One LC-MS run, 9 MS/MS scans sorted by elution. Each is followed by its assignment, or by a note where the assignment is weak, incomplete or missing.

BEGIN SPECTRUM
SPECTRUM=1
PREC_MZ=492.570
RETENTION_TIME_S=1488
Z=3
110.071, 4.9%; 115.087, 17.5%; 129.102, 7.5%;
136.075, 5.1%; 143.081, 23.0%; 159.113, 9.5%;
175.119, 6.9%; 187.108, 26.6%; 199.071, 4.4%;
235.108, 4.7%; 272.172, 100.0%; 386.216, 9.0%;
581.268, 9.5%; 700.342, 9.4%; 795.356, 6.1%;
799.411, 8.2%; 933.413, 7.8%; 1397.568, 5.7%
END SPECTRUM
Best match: AAESSDEATKVDPR
Probability: 60%
Peak assignments:
- y2, 272.17
- b2, 143.08
- a2, 115.09
- y1, 175.12

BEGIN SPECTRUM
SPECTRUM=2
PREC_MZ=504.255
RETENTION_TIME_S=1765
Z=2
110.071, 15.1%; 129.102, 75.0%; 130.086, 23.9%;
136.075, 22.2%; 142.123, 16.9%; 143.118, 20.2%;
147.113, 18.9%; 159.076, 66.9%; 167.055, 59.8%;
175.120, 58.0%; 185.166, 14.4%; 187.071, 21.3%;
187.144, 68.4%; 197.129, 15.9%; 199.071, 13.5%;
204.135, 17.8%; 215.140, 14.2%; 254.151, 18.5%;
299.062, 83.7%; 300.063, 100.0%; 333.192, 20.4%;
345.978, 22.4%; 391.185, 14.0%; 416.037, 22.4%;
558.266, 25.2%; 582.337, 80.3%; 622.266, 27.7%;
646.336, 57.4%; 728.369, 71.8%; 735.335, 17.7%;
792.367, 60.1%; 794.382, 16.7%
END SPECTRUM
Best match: no reliable match

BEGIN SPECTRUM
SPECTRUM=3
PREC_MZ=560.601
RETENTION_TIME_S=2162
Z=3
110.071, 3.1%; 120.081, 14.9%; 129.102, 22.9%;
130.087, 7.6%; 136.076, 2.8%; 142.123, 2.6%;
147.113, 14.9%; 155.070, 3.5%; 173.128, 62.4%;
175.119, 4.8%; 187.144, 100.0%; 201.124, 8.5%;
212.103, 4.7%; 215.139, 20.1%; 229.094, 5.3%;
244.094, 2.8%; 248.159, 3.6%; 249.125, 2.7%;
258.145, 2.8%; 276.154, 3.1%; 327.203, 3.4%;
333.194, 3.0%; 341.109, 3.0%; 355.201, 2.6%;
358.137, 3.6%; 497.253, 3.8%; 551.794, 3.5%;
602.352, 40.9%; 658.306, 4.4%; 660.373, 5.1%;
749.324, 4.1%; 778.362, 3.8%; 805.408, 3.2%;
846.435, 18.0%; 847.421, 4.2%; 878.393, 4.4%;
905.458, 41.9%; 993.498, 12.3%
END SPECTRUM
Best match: SINNEEFGEGDNKVK
Probability: 90%
Modifications: none | Matched intensity: 39% | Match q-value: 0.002
Peak assignments:
- a2, 173.13
- y1-H2O, 129.10
- y8, 846.44
- y1, 147.11
- imm. F, 120.08
- y9, 993.50
- b2, 201.12
- y1-NH3, 130.09
- y6, 660.37
- y9++, 497.25
- int NNE, 358.14
- int GEG, 244.09

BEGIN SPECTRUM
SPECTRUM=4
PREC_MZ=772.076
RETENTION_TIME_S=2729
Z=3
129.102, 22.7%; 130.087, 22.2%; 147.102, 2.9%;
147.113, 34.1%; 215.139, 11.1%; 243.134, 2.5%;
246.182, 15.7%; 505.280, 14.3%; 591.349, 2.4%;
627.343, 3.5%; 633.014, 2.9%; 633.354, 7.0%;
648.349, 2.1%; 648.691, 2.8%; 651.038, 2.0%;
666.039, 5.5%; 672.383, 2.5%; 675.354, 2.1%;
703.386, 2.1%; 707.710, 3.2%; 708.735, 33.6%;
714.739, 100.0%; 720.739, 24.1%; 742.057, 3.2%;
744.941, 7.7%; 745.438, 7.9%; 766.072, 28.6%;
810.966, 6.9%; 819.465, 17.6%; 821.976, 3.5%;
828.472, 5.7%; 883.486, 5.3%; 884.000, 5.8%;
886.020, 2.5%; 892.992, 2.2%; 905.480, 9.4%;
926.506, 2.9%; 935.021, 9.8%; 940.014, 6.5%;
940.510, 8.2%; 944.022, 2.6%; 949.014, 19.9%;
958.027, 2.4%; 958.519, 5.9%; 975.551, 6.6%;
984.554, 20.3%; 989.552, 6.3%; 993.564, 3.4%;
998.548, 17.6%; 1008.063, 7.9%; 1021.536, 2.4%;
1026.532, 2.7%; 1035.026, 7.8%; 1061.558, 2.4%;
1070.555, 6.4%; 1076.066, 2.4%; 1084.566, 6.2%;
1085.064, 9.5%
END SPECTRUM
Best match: no peptide assigned

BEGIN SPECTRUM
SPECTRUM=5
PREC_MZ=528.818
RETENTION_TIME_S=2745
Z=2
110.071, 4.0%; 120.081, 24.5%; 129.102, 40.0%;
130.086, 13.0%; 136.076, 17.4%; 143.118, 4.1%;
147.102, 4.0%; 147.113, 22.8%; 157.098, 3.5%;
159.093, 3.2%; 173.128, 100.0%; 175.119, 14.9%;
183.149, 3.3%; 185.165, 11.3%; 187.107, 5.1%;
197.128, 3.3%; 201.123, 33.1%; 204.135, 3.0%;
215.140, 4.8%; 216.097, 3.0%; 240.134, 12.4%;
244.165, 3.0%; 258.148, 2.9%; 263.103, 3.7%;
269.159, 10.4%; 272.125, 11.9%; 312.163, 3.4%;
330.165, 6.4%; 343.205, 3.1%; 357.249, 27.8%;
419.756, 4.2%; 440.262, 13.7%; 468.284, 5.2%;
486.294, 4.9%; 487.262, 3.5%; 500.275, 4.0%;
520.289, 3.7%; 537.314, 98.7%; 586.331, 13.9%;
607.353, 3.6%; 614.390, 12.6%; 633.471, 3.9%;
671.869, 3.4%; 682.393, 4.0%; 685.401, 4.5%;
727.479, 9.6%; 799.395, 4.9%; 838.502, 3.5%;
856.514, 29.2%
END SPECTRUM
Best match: SIEIKEPLK
Probability: 95%
Modifications: none | Matched intensity: 48% | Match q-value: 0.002
Peak assignments:
- a2, 173.13
- y1-H2O, 129.10
- b2, 201.12
- y7, 856.51
- y3, 357.25
- y1, 147.11
- y1-NH3, 130.09
- y5, 614.39
- b3, 330.17
- y4-H2O, 468.28
- y4, 486.29
- y7-H2O++, 419.76
- int EIKE, 500.28
- y7-H2O, 838.50

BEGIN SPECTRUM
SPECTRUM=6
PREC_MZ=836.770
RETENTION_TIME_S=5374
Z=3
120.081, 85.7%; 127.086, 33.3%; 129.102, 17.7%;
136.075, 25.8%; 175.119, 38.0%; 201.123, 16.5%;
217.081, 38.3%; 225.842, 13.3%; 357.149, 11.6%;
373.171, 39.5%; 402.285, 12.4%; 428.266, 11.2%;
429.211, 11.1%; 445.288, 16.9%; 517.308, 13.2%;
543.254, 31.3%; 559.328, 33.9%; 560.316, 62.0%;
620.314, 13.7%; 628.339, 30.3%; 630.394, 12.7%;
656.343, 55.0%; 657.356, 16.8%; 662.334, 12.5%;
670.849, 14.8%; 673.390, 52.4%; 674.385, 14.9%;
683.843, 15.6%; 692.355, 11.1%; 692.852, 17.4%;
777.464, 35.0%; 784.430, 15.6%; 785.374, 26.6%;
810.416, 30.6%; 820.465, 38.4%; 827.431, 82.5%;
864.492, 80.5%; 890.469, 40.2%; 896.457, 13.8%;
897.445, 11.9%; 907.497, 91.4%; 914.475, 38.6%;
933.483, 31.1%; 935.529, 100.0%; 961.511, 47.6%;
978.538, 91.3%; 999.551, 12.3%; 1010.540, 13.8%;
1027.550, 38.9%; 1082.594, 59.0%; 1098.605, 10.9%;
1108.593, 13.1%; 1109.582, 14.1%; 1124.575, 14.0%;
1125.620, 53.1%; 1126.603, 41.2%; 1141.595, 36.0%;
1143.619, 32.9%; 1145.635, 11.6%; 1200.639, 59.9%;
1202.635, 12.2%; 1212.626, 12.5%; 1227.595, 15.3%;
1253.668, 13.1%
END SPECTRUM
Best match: unidentified
A peptide near this m/z would explain some peaks: SEVGVGPLTWSPMLAK (2+), giving b2 217.08, b4 373.17, y5 559.33, y8 933.48, y10 1143.62, y11 1200.64

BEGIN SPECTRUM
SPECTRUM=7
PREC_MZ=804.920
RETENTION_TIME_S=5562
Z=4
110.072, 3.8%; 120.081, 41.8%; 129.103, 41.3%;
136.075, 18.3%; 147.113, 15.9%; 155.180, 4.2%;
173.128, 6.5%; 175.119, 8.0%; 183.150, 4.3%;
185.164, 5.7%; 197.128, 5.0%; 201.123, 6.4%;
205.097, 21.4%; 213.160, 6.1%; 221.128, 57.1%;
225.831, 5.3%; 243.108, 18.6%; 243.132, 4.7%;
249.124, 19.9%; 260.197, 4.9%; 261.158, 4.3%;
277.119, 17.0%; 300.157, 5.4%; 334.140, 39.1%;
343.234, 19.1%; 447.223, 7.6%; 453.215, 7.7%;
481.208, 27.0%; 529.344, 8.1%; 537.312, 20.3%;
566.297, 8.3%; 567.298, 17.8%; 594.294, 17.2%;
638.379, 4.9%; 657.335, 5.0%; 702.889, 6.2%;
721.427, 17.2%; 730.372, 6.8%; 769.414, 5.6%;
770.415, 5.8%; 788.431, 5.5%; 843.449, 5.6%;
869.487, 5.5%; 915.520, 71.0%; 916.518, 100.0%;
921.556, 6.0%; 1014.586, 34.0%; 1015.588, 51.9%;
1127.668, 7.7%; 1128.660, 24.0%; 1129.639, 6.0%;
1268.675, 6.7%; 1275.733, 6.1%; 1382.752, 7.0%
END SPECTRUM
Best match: no reliable match

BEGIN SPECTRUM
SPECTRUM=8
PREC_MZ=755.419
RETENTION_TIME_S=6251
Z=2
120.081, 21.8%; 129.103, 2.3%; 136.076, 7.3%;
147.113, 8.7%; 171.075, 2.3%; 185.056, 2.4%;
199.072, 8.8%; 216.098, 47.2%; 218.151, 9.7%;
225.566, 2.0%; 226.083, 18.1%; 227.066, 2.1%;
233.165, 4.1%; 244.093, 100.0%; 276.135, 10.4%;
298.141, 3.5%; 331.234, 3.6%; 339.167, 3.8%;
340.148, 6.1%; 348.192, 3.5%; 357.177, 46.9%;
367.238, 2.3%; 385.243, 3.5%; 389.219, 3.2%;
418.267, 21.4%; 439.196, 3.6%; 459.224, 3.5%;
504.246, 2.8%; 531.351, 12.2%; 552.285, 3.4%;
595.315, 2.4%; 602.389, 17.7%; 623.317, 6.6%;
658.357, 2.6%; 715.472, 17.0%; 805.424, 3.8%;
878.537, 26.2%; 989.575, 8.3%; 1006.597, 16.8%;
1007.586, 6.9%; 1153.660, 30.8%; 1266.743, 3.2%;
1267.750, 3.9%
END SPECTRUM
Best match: (ac)-NSLSIDIQSLLHK
Probability: 35%
Peak assignments:
- b2, 244.09
- a2, 216.10
- b3, 357.18
- y10, 1153.66
- b2-H2O, 226.08
- y1, 147.11
- b3-NH3, 340.15
- y11 13C, 1267.75
- b3-H2O, 339.17
- y11, 1266.74
- y1-H2O, 129.10
- b2-NH3, 227.07

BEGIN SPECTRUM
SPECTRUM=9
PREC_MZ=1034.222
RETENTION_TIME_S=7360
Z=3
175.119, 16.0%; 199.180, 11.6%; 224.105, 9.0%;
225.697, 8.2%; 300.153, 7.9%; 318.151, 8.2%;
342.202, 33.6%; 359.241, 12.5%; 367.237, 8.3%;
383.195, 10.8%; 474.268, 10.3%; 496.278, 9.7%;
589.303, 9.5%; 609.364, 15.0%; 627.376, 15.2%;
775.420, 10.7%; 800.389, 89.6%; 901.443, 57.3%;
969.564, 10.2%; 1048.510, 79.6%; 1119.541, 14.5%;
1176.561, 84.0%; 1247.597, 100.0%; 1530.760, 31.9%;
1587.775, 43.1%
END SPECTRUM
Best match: not identified

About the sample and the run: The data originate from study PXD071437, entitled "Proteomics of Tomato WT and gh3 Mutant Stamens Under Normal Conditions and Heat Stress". Source species: Solanum lycopersicum. Stamens ground, lysed in SDT buffer, FASP tryptic digestion, nano-UPLC coupled to Q Exactive Plus orbitrap mass spectrometer. Experimental condition: strain: Micro-Tom; material: stamens from 10 mm floral buds. The peptides result from digestion with trypsin.